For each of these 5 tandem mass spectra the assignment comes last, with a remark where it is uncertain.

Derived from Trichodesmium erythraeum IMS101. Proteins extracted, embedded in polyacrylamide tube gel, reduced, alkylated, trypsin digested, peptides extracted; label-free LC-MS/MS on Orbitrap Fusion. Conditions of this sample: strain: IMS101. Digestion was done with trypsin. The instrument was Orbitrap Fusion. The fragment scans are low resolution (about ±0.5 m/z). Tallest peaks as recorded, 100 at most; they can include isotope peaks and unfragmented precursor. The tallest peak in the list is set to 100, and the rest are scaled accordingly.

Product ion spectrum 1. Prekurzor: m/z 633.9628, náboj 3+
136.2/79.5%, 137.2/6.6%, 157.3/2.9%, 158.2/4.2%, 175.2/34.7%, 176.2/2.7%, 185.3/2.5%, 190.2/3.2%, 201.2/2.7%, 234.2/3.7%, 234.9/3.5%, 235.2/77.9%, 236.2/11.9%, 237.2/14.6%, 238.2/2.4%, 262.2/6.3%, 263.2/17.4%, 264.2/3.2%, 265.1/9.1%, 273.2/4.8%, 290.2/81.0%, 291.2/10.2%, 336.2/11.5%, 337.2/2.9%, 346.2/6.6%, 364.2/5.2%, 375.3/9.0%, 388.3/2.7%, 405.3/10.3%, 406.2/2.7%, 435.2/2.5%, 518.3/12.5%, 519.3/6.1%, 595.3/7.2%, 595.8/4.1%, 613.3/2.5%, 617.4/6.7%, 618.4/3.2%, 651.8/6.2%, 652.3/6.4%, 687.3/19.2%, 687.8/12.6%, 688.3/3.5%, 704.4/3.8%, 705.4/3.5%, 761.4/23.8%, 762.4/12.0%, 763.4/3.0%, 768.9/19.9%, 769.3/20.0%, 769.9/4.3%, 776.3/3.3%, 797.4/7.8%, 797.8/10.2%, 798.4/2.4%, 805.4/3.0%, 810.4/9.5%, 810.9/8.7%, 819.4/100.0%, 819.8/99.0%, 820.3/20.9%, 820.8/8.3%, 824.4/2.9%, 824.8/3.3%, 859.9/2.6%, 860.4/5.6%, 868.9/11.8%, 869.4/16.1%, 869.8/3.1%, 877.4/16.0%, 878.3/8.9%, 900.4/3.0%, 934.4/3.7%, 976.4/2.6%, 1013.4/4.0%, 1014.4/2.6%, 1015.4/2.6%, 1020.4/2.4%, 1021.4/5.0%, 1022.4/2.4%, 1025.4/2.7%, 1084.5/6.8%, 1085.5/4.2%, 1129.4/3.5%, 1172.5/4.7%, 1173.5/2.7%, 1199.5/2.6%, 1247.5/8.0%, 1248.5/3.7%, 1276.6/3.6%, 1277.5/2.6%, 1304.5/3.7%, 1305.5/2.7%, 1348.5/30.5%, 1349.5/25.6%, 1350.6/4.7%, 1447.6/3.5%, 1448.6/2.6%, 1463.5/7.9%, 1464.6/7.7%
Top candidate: YVTYAIFSGDGSVLDDR and a sodium ion in place of a proton (+21.982 Da), position not fixed by the fragments
Certainty: 90%
Ions assigned: 819.4 y15++ | 290.2 y2 | 136.2 Y immonium | 235.2 a2 | 175.2 y1 | 761.4 y7 | 769.3 y14++ | 687.3 y13++ or y6-NH3 | 263.2 b2 | 869.4 y16++ | 518.3 y4 | 762.4 y7 M+1 | 336.2 a3 | 405.3 y3 | 810.4 y15-H2O++ | 595.3 y11++ | 617.4 y5 | 346.2 b3-H2O | 651.8 y12++ | 364.2 b3 | 273.2 y2-NH3 | 158.2 y1-NH3 | 704.4 y6 | 618.4 y5 M+1 | 406.2 y3 M+1

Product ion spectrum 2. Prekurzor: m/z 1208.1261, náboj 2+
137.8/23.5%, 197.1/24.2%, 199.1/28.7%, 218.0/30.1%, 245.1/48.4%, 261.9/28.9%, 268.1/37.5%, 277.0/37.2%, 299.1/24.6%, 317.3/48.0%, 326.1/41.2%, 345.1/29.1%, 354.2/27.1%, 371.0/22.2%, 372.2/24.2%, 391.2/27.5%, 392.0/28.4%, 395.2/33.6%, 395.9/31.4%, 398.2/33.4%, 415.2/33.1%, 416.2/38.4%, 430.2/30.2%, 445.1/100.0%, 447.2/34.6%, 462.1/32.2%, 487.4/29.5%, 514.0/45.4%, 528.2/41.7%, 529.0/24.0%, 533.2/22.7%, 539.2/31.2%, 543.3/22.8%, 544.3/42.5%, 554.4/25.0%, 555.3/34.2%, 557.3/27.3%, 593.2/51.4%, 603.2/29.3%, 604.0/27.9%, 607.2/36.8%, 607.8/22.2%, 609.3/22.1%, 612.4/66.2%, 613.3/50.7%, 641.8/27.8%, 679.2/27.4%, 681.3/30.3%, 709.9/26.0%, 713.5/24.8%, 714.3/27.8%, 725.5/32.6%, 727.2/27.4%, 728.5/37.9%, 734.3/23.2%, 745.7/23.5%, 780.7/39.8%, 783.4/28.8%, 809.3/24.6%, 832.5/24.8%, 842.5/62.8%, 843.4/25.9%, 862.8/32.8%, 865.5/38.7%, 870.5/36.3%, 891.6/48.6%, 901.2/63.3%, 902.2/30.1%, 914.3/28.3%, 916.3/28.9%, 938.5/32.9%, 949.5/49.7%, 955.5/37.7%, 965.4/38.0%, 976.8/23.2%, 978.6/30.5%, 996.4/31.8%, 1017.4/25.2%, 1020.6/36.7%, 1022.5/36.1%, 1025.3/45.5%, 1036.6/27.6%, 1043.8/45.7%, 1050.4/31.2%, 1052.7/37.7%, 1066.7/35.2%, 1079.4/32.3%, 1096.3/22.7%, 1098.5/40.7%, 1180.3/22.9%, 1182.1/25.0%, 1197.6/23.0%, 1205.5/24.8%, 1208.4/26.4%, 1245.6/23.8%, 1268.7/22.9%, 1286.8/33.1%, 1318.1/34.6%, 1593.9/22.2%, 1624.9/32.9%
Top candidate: VVSLDEM[Oxidation]PNTEDILETPVVVAK via the M+1 peak
Certainty: 90%
Ions assigned: 612.4 y6 | 842.5 y8 | 317.3 y3 | 416.2 y4 | 955.5 y9 | 268.1 b3-H2O | 398.2 y4-H2O | 1624.9 y15 | 218.0 y2 | 199.1 b2 | 843.4 y8 M+1 | 713.5 y7 | 299.1 y3-H2O

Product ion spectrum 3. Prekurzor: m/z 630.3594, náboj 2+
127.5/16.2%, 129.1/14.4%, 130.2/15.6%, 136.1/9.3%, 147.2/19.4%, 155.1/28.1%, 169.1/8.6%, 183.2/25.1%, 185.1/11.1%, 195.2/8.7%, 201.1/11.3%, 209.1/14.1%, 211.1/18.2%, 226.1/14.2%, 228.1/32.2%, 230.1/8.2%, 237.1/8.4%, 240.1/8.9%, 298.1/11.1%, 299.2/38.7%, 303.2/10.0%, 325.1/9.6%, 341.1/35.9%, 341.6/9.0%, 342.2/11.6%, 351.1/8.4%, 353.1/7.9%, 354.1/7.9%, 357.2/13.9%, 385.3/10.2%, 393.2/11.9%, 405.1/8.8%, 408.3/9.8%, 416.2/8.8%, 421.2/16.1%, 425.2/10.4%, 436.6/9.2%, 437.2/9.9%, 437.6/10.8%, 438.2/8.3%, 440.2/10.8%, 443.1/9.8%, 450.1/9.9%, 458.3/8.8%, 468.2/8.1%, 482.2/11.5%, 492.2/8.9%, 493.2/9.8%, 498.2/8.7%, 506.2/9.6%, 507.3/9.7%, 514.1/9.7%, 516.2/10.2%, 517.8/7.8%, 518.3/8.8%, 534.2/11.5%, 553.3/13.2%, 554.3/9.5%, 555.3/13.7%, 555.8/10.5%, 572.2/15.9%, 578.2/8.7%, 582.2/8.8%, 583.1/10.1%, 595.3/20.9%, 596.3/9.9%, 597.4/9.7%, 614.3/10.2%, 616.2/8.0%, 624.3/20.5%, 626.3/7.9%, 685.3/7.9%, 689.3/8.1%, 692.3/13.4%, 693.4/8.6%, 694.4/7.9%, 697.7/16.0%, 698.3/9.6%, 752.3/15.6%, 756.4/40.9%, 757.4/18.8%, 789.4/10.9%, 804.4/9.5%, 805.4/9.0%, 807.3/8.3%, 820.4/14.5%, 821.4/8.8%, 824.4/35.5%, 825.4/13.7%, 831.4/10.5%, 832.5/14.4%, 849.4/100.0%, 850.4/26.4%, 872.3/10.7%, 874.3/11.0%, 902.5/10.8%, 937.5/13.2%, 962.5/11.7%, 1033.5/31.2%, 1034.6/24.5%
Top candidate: GPAPLSLALVHAN
Certainty: 90%
Ions assigned: 341.1 y3 | 824.4 y8 | 155.1 b2 | 1034.6 y10 | 624.3 y6 | 820.4 b9 | 226.1 b3 | 825.4 y8 M+1 | 553.3 y5 | 937.5 y9 | 440.2 y4 | 821.4 b9 M+1 | 517.8 y10++

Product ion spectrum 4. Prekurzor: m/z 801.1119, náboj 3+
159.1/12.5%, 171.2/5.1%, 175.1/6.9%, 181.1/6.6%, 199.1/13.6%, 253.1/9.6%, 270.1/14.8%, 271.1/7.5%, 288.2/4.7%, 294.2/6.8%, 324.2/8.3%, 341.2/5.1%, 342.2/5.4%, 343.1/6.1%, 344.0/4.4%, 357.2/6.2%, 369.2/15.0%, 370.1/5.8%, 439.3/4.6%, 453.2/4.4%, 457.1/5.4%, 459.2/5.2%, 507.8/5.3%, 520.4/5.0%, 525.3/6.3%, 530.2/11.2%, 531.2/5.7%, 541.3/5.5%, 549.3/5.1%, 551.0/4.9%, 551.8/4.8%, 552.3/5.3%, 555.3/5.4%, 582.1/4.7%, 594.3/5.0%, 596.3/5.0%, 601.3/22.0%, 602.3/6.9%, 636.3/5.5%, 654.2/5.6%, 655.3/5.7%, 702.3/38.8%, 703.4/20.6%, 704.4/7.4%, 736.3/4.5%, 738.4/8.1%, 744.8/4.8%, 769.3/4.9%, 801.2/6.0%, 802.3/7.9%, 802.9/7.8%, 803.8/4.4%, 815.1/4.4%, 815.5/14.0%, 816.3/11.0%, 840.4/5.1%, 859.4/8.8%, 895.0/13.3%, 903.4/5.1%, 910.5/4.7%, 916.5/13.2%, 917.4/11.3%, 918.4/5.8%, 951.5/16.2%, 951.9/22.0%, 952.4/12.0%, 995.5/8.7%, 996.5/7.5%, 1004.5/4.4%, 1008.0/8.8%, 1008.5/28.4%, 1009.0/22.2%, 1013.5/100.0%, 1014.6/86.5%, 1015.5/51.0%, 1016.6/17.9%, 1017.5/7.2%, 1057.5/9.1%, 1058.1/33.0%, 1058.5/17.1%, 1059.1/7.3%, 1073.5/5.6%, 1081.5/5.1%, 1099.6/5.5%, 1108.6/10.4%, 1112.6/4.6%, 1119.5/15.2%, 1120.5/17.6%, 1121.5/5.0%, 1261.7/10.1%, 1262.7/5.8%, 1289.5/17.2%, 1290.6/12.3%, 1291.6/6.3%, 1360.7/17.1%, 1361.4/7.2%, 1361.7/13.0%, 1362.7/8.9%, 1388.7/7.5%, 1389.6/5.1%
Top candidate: no confident match

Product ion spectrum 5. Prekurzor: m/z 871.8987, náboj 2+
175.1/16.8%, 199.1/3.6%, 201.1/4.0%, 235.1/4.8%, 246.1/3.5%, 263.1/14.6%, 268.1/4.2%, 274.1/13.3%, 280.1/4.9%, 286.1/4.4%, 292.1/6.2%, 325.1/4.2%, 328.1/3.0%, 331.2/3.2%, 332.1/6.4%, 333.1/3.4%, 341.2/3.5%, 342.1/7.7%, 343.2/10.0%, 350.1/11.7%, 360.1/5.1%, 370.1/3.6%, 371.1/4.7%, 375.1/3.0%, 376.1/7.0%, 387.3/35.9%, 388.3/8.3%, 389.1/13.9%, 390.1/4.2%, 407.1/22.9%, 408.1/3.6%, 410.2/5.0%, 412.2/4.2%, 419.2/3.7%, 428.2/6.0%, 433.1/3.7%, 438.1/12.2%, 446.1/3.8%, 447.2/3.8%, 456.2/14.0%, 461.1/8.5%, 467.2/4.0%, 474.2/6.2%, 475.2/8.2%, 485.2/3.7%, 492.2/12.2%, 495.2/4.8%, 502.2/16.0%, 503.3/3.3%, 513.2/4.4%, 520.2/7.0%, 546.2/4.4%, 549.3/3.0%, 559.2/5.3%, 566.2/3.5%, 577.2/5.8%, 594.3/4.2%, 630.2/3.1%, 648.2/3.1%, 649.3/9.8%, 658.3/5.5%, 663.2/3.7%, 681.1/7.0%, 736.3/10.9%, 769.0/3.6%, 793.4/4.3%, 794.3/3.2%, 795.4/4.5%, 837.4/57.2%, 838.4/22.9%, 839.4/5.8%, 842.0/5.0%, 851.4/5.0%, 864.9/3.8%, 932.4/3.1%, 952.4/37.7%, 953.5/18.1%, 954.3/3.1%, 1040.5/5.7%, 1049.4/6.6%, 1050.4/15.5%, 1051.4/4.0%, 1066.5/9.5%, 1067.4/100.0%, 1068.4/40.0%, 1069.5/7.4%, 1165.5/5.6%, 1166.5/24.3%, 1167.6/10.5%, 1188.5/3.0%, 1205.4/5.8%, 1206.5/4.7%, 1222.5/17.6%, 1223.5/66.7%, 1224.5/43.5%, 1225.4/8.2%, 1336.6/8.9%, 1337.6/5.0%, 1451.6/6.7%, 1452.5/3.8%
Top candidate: GSM[Oxidation]DLGVN[Deamidated]DTSFDLVR
Certainty: 95%
Ions assigned: 1067.4 y9 | 1223.5 y11 | 837.4 y7 | 1224.5 y11 M+1 | 1068.4 y9 M+1 | 952.4 y8 | 387.3 y3 | 1166.5 y10 | 407.1 b4 | 838.4 y7 M+1 | 953.5 y8 M+1 | 175.1 y1 | 502.2 y4 | 1050.4 y9-NH3 | 389.1 b4-H2O | 274.1 y2 | 492.2 a5 | 736.3 y6 | 1167.6 y10 M+1 | 649.3 y5 | 1336.6 y12 | 388.3 y3 M+1 | 520.2 b5 | 1049.4 y9-H2O | 292.1 b3 | 577.2 b6 | 1205.4 y11-H2O | 658.3 b7-H2O | 559.2 b6-H2O | 1337.6 y12 M+1 | 390.1 b4-H2O M+1 | 1051.4 y9-NH3 M+1 | 485.2 y4-NH3 | 408.1 b4 M+1 | 370.1 y3-NH3 | 503.3 y4 M+1 | 648.2 a7